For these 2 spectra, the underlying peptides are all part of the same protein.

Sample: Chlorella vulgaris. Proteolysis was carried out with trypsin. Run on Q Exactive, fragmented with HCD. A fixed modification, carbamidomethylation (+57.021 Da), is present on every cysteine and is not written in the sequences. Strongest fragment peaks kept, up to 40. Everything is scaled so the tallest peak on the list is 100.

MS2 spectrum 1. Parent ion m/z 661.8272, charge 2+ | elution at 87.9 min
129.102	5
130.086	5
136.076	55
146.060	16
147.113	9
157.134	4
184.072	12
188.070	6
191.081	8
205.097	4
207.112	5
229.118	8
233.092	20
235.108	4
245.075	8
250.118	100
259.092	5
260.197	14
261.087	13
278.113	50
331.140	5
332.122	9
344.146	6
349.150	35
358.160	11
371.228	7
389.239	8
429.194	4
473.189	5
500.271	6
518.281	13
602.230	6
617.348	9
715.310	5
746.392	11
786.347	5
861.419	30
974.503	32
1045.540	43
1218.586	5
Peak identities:
250.118: a2
136.076: imm. Y
278.113: b2
1045.540: y9
349.150: b3
974.503: y8
861.419: y7
260.197: y2
261.087: b2-NH3
518.281: y4
358.160: internal LDE
746.392: y6
332.122: b3-NH3
147.113: y1
617.348: y5
229.118: internal LD
245.075: internal DE
389.239: y3
371.228: y3-H2O
344.146: internal DEV
500.271: y4-H2O
259.092: internal EE
129.102: y1-H2O
331.140: b3-H2O
130.086: y1-NH3
207.112: internal YA-CO
473.189: internal DEVE
235.108: internal YA
Best match: NYALDEVEELK [very high, 99%]

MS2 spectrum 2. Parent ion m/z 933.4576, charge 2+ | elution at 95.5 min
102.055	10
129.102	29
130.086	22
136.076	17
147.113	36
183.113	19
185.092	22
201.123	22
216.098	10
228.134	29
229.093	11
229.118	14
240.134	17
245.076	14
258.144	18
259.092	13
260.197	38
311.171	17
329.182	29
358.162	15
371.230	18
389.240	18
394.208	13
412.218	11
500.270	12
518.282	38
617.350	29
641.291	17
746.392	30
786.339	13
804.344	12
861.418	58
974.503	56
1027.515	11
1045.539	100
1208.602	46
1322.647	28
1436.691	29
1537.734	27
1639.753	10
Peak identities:
1045.539: y9
861.418: y7
974.503: y8
1208.602: y10
260.197: y2
518.282: y4
147.113: y1
746.392: y6
129.102: y1-H2O
617.350: y5
1436.691: y12
228.134: b3
329.182: b4
1322.647: y11
1537.734: y13
201.123: internal VT
130.086: y1-NH3
183.113: internal VT-H2O
389.240: y3
371.230: y3-H2O
258.144: internal GVT
240.134: internal GVT-H2O
311.171: b4-H2O
641.291: b7-NH3
136.076: imm. Y
358.162: internal LDE
229.118: internal LD
245.076: internal DE
259.092: internal EE
804.344: b8-NH3
500.270: y4-H2O
229.093: internal NN
412.218: b5-H2O
216.098: internal TN
102.055: imm. E
Best match: AGVTTNNYALDEVEELK [very high, 99%]

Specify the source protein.
Photosystem I reaction center subunit IV (D9Q98_003953, A0A9D4TRA9).

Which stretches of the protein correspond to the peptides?
AGVTTNNYALDEVEELK (82-98), NYALDEVEELK (88-98).

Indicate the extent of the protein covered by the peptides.
17%, that is 17 of 98 residues.